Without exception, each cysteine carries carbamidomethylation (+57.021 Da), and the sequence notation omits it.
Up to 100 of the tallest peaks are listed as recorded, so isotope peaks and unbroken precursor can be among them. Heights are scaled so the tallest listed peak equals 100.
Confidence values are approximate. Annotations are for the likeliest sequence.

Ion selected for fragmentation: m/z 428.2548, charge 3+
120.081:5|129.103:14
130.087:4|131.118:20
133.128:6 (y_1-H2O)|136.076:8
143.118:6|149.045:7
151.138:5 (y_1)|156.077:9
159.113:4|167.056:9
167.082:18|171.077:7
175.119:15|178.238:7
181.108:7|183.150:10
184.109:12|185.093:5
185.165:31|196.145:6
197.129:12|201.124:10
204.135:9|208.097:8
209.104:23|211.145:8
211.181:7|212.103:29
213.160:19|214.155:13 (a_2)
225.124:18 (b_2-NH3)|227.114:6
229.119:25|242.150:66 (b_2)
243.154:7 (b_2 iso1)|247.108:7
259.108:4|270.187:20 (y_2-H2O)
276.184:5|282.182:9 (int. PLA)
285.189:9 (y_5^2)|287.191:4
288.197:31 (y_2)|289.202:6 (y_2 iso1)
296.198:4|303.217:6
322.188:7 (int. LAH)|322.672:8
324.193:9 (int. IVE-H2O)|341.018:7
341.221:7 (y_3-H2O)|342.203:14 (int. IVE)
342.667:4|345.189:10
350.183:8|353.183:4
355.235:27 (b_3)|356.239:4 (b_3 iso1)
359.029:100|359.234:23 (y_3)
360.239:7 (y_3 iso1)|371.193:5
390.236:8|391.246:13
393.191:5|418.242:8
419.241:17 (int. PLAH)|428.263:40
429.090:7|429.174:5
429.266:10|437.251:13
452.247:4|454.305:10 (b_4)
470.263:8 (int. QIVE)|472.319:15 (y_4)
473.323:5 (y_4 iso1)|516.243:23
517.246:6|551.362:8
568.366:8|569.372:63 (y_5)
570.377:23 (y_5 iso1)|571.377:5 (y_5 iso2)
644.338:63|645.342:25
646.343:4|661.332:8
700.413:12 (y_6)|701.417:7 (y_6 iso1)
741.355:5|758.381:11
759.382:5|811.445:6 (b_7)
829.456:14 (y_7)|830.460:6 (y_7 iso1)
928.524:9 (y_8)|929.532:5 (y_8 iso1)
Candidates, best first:
- LQIVEMPLAHK[Label:2H(4)] [secure, 99%]
PTMs: a SILAC label on K11
Theoretical neutral mass: 1281.7417 Da
Error: +0.7 ppm
Observed mass: 1281.743 Da
Order not fixed by the main ion series: L1-Q2

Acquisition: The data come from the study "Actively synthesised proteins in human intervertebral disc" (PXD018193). The sample originates from Homo sapiens. Conditions of this sample: material: nucleus pulposus; clinical group: adolescent idiopathic scoliosis (young, non-degenerated); treatment: ex vivo explant culture with heavy arginine and lysine in hypoxia (1% oxygen); time: 7 days; medium: arginine- and lysine-free alpha-MEM with 10% dialysed FBS, Arg6 and Lys4. Digestion protease: trypsin. Peptides were fragmented with HCD and the spectra were recorded on Orbitrap Fusion Lumos.